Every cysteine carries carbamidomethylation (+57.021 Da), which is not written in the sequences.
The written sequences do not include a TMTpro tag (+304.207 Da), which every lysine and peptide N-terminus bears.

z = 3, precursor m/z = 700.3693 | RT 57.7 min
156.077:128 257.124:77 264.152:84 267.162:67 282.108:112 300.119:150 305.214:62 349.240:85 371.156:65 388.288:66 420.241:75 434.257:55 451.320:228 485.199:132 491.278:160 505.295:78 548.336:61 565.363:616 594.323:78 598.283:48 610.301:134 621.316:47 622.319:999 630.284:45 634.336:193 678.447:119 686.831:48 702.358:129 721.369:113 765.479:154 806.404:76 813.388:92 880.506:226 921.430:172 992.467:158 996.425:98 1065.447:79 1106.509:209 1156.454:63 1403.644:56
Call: DAMPSDANLN(+0.98)SINK, probability 99%
Formula: C76[13C]14H149N19[15N]4O31S
Theoretical neutral mass: 2098.0862 Da
Precursor error: -0.0 ppm
Intensity explained: 70%
Bond coverage: 12 of 13
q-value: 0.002
Measured neutral mass: 2098.086 Da
Ions assigned: internal PSD-H2O 282.108 | internal PSD 300.119 | whole tag 305.214 | internal PSDA 371.156 | b1+ 420.241 | y1+ 451.320 | internal PSDAN 485.199 | b2+ 491.278 | y2-NH3+ 548.336 | y2+ 565.363 | a3+ 594.323 | internal PSDANL 598.283 | b3+ 622.319 | y3+ 678.447 | y4+ 765.479 | b5+ 806.404 | y5+ 880.506 | b6+ 921.430 | b7+ 992.467 | b8+ 1106.509 | b11-H2O+ 1403.644

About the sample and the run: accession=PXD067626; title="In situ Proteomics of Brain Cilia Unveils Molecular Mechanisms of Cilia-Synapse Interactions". The origin of the sample is Mus musculus. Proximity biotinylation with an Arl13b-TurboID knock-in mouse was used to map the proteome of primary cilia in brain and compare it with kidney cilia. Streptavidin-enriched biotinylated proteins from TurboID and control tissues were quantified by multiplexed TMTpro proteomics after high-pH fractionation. Sample details: extract: streptavidin-enriched biotinylated proteins; fraction: fraction 3. The digestion used trypsin. The technique used to fragment the peptides was HCD.